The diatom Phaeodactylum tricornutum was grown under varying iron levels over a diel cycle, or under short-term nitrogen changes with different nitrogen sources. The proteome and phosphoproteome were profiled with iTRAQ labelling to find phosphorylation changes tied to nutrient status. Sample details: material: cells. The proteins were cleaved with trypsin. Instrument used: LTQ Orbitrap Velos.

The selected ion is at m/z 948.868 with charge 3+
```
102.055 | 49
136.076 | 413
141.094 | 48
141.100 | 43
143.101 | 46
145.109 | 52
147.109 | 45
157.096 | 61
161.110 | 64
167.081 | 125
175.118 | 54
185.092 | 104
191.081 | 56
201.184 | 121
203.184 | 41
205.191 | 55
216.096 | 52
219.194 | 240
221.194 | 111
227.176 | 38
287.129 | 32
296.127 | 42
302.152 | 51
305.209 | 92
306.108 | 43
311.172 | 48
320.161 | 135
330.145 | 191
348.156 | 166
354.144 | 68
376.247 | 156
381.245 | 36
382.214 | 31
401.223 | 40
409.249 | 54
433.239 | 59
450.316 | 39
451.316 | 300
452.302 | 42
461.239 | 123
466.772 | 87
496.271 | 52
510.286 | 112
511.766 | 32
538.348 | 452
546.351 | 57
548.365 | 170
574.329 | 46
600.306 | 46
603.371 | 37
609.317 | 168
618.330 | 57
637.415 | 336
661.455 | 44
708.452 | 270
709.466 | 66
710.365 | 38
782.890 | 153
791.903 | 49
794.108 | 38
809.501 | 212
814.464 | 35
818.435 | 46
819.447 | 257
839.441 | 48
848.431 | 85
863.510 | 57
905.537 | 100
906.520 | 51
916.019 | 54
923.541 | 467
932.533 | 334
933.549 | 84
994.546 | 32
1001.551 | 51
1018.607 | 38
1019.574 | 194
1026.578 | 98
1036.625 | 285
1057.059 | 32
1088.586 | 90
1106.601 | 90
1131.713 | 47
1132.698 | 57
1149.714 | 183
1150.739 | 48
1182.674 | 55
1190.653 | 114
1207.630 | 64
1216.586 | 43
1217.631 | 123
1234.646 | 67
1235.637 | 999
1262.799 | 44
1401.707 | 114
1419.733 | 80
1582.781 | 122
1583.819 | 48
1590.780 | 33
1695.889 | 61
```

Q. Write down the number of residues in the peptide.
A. Peptide length = 22 residues.

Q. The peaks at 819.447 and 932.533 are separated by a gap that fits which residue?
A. The residue mass of leucine or isoleucine (L/I) is 113.084, which matches the gap of 113.086.

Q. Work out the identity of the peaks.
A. {"451.316": "y1", "538.348": "y2", "637.415": "y3", "708.452": "y4", "809.501": "y5", "923.541": "y6", "1036.625": "y7", "1149.714": "y8", "1262.799": "y9", "376.247": "b1", "546.351": "b3", "603.371": "b4", "819.447": "b6", "932.533": "b7", "1019.574": "b8", "1106.601": "b9", "1235.637": "b10", "1419.733": "b12", "1582.781": "b13", "905.537": "y6-H2O", "906.520": "y6-NH3", "1018.607": "y7-H2O", "1001.551": "b8-H2O", "1088.586": "b9-H2O", "1217.631": "b10-H2O", "1401.707": "b12-H2O", "157.096": "PS-CO internal", "167.081": "PS-H2O internal", "185.092": "PS internal", "216.096": "NT internal", "227.176": "II internal", "330.145": "PSY-H2O internal", "348.156": "PSY internal", "461.239": "PSYI internal", "102.055": "imm(E)", "136.076": "imm(Y)", "305.209": "whole tag"}

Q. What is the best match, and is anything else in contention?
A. [iTRAQ8plex]-AGLGSEISSEPSYIILNTAVSK[iTRAQ8plex] (prob. 99%)

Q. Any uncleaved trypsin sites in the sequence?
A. Missed sites: 0.